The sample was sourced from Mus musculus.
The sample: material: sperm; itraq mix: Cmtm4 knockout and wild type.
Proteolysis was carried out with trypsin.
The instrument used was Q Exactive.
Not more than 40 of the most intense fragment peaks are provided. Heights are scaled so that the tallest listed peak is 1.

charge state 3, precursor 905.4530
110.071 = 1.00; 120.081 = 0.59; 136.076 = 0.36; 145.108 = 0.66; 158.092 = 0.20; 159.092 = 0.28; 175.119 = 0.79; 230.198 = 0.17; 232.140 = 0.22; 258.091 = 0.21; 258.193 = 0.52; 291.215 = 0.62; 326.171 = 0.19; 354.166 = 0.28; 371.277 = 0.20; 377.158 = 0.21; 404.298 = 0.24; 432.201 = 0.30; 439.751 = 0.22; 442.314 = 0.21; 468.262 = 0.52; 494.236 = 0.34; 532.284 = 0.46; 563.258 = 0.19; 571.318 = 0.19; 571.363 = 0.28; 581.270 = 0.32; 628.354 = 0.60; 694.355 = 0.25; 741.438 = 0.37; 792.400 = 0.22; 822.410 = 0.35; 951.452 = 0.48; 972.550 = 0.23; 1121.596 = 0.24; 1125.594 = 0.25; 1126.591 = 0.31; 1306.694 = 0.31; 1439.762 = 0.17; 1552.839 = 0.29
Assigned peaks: y1 +R = 175.119, y4 +QTQ = 532.284, y9 = 1121.596, b3 +[iTRAQ4plex]-FSD = 494.236, b4 +S = 581.270, b5 +L = 694.355, b6 +Q = 822.410, b7 +E = 951.452, y1-NH3 = 158.092, b4-H2O = 563.258, immonium H = 110.071, immonium F = 120.081, whole tag = 145.108
Sequence: [iTRAQ4plex]-FSDSLQEMINFHTILFDQTQR
P(correct): 90%
Modified residues: an iTRAQ 4-plex tag on the N-terminus
Chemical formula: C118[13C]3H184N31[15N]O37S
Precursor error: +2.9 ppm
Explained intensity: 43%
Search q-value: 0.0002
Organism: Mus musculus
Observed mass: 2713.337 Da